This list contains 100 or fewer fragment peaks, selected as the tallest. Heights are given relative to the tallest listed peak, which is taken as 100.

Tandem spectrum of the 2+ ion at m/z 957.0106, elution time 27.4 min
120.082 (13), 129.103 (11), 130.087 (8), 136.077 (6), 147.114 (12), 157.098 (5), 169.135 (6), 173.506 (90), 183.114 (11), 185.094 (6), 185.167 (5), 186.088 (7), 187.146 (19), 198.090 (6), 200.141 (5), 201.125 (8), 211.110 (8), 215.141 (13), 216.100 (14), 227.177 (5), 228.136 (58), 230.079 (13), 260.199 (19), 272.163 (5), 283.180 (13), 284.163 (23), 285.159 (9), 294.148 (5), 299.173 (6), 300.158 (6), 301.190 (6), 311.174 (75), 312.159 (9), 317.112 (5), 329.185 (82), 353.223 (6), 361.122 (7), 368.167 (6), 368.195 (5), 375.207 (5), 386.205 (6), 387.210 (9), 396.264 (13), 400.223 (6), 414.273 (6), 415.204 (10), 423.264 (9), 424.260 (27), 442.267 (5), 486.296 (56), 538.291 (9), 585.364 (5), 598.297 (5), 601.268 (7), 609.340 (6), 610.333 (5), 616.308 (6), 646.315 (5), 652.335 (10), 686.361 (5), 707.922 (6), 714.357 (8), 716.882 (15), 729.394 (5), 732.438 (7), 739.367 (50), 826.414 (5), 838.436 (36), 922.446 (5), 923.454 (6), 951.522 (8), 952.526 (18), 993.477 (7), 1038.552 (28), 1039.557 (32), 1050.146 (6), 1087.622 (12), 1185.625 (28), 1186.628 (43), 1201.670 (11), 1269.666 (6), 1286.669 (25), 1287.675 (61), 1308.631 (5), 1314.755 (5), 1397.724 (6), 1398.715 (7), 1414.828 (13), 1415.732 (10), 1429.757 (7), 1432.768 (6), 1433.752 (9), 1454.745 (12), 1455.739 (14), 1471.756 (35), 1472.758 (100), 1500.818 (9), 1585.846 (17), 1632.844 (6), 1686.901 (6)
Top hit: LNTIGQTFSIVSNDYLK
Conf.: 0.99
Runners-up: none
Mods: none
Precursor error: +6.5 ppm
Explained intensity: 55%
Bonds covered: 14 of 16
Protein match: Cell wall mannoprotein PST1 (PST1, Q12355)
Protein positions: 246-262
Precursor neutral mass: 1912.007 Da
Residues whose order the peaks leave open: L1-N2, G5-Q6
What each peak is: [(1472.758, "b14-H2O"), (329.185, "b3"), (311.174, "b3-H2O"), (228.136, "b2"), (739.367, "y6"), (838.436, "y7"), (1471.756, "y13"), (1039.557, "y9 M+1"), (1185.625, "y10"), (1038.552, "y9"), (424.260, "b4-H2O"), (1286.669, "y11"), (187.146, "TI-CO internal"), (260.199, "y2"), (216.100, "NT internal"), (120.082, "imm. F"), (215.141, "TI internal"), (230.079, "ND internal"), (147.114, "y1"), (129.103, "y1-H2O"), (183.114, "SI-H2O internal"), (652.335, "y5"), (312.159, "b3-NH3"), (538.291, "y4"), (423.264, "y3"), (211.110, "b2-NH3"), (201.125, "SI internal"), (951.522, "y8"), (130.087, "y1-NH3"), (186.088, "GQ internal"), (609.340, "b6-H2O"), (414.273, "a4"), (299.173, "IGQ internal"), (386.205, "NTIG internal"), (301.190, "a3"), (136.077, "imm. Y"), (400.223, "TIGQ internal"), (198.090, "NT-H2O internal"), (200.141, "a2"), (442.267, "b4"), (317.112, "SND internal"), (272.163, "TIG internal")]

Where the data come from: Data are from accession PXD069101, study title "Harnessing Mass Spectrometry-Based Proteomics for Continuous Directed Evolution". Origin (species): Saccharomyces cerevisiae. Conditions of this sample: method: nano C18 LC, Orbitrap Fusion DDA, label-free. Proteins were digested with trypsin. The technique used to fragment the peptides was HCD.